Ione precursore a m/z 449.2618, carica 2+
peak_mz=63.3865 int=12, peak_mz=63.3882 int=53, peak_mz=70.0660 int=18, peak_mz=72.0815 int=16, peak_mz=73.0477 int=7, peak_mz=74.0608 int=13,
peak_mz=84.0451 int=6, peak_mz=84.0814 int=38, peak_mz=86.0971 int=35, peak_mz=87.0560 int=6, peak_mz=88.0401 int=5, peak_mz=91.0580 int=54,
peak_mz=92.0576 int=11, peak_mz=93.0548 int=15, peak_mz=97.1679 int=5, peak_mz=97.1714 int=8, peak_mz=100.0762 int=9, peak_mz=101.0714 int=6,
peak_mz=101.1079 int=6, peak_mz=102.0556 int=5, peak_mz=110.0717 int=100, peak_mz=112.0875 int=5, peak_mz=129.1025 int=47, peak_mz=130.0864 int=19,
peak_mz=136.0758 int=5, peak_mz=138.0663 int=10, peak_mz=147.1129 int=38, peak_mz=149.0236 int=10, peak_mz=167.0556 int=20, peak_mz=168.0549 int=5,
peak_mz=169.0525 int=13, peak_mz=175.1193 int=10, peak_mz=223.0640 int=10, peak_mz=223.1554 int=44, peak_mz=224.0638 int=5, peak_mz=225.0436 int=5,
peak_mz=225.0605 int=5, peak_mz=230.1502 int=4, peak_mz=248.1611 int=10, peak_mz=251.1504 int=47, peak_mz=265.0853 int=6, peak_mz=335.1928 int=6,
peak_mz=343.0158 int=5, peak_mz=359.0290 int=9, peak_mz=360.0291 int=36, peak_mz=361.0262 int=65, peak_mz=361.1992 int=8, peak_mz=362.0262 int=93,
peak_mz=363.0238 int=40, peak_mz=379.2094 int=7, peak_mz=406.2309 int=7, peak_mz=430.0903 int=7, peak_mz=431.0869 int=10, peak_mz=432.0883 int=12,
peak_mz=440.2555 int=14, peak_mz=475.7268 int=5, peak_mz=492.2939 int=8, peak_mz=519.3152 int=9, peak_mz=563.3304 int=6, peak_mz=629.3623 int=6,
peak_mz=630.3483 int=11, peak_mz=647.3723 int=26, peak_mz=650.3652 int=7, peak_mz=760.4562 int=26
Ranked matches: {"HLQIASTK": "confident"}
Elemental formula: C39H68N12O12 | Calculated monoisotopic mass: 896.5080 Da | Mass error: +1.2 ppm | Intensity explained: 48% | Cleavages seen: 7 of 7
Assignments: 110.0717 -> imm(H) | 129.1025 -> y1-H2O | 251.1504 -> b2 | 223.1554 -> a2 | 147.1129 -> y1 | 84.0814 -> imm(K-NH3) | 86.0971 -> imm(L/I) | 647.3723 -> y6 | 760.4562 -> y7 | 130.0864 -> y1-NH3 | 440.2555 -> prec-H2O++ | 74.0608 -> imm(T) | 630.3483 -> y6-NH3 | 248.1611 -> y2 | 519.3152 -> y5 | 361.1992 -> b3-H2O | 492.2939 -> b4 | 379.2094 -> b3 | 650.3652 -> b6 | 406.2309 -> y4 | 101.1079 -> imm(K) | 84.0451 -> imm(Q-NH3) | 629.3623 -> y6-H2O | 335.1928 -> y3 | 101.0714 -> imm(Q) | 563.3304 -> b5 | 230.1502 -> y2-H2O

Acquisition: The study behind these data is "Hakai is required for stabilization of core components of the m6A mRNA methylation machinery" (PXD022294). Biological source: Drosophila melanogaster. Recorded for this sample: strain: S2R+; material: cells; genotype: control knockdown (lacZ dsRNA). The protein sample was treated with trypsin for digestion. MS/MS on Q Exactive Plus, fragmentation by HCD.